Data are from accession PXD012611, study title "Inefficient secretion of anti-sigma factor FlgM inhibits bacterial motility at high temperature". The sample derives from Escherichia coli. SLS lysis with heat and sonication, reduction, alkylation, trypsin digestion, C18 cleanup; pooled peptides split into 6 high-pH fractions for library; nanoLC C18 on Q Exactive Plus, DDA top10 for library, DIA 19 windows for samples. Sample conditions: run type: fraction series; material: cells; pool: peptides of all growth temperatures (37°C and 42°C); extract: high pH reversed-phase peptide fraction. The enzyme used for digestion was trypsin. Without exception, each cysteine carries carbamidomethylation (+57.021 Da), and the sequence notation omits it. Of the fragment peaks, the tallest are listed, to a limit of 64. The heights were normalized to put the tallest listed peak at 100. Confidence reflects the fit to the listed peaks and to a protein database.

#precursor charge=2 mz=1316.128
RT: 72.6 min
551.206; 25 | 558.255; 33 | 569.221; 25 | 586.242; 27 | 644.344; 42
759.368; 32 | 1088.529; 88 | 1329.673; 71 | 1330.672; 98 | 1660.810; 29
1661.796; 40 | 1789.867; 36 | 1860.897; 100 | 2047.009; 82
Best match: NANDGISVAQ(deam)TTEGALSEIN(deam)NNLQR, probability 0.60; else NAN(deam)DGISVAQTTEGALSEIN(deam)NNLQR, probability 0.10; else NANDGISVAQ(deam)TTEGALSEINNN(deam)LQR, probability 0.05
Interpreted peaks under the best match:
551.206; 25 (unknown) | 558.255; 33 (unknown) | 569.221; 25 (unknown) | 586.242; 27 (unknown) | 644.344; 42 (y5)
759.368; 32 (y6) | 1088.529; 88 (y9) | 1329.673; 71 (y12) | 1330.672; 98 (y12 isotope) | 1660.810; 29 (y15)
1661.796; 40 (unknown) | 1789.867; 36 (y16) | 1860.897; 100 (y17) | 2047.009; 82 (y19)